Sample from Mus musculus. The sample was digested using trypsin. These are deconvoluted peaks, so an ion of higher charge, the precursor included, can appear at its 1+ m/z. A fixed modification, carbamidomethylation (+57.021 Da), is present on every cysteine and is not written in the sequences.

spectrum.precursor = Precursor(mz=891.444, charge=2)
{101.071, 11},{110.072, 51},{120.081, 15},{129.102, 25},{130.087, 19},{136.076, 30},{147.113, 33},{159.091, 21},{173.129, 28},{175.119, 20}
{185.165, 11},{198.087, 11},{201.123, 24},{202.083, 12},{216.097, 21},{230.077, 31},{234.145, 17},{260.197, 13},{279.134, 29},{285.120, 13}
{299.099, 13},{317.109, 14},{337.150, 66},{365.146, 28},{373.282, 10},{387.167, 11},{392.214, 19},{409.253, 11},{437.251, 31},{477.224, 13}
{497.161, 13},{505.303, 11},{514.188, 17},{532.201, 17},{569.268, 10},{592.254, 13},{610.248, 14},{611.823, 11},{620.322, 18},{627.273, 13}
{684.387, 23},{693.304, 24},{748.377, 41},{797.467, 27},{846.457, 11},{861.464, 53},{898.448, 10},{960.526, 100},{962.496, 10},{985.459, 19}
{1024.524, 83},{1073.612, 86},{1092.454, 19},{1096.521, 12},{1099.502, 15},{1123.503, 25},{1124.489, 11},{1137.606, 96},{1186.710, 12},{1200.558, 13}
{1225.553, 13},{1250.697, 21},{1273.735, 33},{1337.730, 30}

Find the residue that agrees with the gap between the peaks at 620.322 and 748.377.
The spacing of 128.055 matches glutamine (Q), whose residue mass is 128.059.

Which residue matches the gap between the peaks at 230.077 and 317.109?
It works out to 87.032, which fits serine (S) (residue mass 87.032).

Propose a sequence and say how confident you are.
1) DNSQSILYLQM[Oxidation]NALR [almost certain]

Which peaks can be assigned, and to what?
Imm-Q = 101.07; Imm-Y = 136.08; y1 = 175.12; a2 = 202.08; b2 = 230.08; b3-18 = 299.10; b3 = 317.11; b5-18 = 514.19; b5 = 532.20; y5 = 620.32; b6-18 = 627.27; y6 = 748.38; y7-64 = 797.47; y7 = 861.46; y8-64 = 960.53; y8 = 1024.52; y9-64 = 1073.61; y9 = 1137.61; y10 = 1250.70; y11-64 = 1273.74; y11 = 1337.73

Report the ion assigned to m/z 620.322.
m/z 620.322 is due to y5, that is, the last 5 residues (MNALR), charge 1+.

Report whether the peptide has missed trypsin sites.
No.

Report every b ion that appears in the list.
b2, b3 and b5.

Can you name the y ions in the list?
y1, y5, y6, y7, y8, y9, y10 and y11.